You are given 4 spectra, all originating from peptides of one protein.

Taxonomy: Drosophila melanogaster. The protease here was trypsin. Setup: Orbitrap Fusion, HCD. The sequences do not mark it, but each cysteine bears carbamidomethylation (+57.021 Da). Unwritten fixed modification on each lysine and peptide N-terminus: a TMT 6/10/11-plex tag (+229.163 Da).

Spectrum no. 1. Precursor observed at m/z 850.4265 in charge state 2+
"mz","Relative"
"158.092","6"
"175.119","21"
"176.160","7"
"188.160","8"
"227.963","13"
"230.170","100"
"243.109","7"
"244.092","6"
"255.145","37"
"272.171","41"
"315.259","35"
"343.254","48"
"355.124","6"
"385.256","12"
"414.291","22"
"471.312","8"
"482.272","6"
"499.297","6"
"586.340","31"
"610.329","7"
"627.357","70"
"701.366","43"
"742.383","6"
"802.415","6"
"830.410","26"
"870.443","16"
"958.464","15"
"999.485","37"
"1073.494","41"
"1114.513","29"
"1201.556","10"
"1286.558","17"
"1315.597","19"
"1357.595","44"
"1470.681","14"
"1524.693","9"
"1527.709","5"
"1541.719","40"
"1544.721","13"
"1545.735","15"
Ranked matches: {"IAGDDEQDQNIPR": "confident, 99%"}
Matched peaks: 158.092: y1-NH3, 175.119: y1, 230.170: tag ion, 243.109: int(QN), 244.092: int(QD), 255.145: y2-NH3, 272.171: y2, 315.259: a1, 343.254: b1, 385.256: y3, 414.291: b2, 471.312: b3, 482.272: y4-NH3, 499.297: y4, 586.340: b4, 610.329: y5-NH3, 627.357: y5, 701.366: b5, 742.383: y6, 802.415: a6, 830.410: b6, 870.443: y7, 958.464: b7, 999.485: y8, 1073.494: b8, 1114.513: y9, 1201.556: b9, 1286.558: y11, 1315.597: b10, 1357.595: y12

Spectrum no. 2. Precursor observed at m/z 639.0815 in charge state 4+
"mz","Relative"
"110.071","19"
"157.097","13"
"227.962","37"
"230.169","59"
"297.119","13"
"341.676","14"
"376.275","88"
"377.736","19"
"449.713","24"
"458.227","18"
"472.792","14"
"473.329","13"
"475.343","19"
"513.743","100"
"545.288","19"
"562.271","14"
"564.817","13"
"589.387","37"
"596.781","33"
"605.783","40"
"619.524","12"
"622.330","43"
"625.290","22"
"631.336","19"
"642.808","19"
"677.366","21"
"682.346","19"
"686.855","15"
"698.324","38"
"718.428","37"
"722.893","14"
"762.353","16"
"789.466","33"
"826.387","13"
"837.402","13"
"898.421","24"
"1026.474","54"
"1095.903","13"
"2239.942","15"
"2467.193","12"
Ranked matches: {"SNNHTDQPSGQQQLAENVK": "confident, 99%"}
Matched peaks: 110.071: immonium H, 230.169: tag ion, 341.676: b4++, 376.275: y1, 449.713: b6++, 475.343: y2, 513.743: b7++, 545.288: b3, 562.271: b8++, 589.387: y3, 596.781: b9-H2O++, 605.783: b9++, 625.290: b10-H2O++, 682.346: b4, 698.324: b11++, 718.428: y4, 762.353: b12++, 789.466: y5, 826.387: b13++, 898.421: b6, 1026.474: b7

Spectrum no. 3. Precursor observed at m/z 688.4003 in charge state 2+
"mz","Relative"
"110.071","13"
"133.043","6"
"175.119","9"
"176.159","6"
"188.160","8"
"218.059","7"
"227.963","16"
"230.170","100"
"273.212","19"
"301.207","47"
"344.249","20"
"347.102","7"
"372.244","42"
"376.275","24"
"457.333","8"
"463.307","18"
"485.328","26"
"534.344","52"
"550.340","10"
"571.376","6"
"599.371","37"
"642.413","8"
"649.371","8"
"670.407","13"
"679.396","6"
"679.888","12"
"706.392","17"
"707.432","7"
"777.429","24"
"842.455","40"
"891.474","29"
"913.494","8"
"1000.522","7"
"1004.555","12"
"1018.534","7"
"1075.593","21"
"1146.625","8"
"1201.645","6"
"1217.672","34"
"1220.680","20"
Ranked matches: {"AALNAGDASK": "confident, 99%"}
Matched peaks: 230.170: tag ion, 273.212: a1, 301.207: b1, 344.249: a2, 372.244: b2, 376.275: y1, 457.333: a3, 463.307: y2, 485.328: b3, 534.344: y3, 571.376: a4, 599.371: b4, 642.413: a5, 649.371: y4, 670.407: b5, 679.396: p-H2O++, 679.888: p-NH3++, 706.392: y5, 777.429: y6, 842.455: b7, 891.474: y7, 913.494: b8, 1000.522: b9, 1004.555: y8, 1075.593: y9

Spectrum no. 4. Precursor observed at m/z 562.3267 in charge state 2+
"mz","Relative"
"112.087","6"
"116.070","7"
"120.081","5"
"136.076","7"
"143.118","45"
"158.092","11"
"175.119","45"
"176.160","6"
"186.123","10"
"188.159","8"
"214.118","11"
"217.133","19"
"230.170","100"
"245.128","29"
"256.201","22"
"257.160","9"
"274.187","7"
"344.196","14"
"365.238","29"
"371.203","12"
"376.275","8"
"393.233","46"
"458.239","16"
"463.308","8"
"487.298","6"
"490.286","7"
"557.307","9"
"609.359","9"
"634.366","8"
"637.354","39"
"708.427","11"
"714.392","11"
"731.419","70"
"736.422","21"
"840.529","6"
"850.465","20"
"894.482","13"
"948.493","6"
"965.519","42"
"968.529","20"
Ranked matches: {"YPFVNVR": "confident, 99%"}
Matched peaks: 112.087: immonium R-NH3, 120.081: immonium F, 136.076: immonium Y, 158.092: y1-NH3, 175.119: y1, 186.123: int(VN-CO), 214.118: int(VN), 217.133: int(PF-CO), 230.170: tag ion, 245.128: int(PF), 257.160: y2-NH3, 274.187: y2, 344.196: int(PFV), 365.238: a1, 371.203: y3-NH3, 393.233: b1, 458.239: int(PFVN), 487.298: y4, 490.286: b2, 557.307: int(PFVNV), 609.359: a3, 634.366: y5, 637.354: b3, 708.427: a4, 714.392: y6-NH3, 731.419: y6, 736.422: b4, 850.465: b5

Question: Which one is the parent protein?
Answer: Fragile X messenger ribonucleoprotein 1 homolog (Fmr1, Q9NFU0).

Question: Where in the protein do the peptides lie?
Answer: YPFVNVR (41-47), IAGDDEQDQNIPR (324-336), AALNAGDASK (591-600), SNNHTDQPSGQQQLAENVK (657-675).

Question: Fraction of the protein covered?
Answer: 49 of 684 residues covered (7%).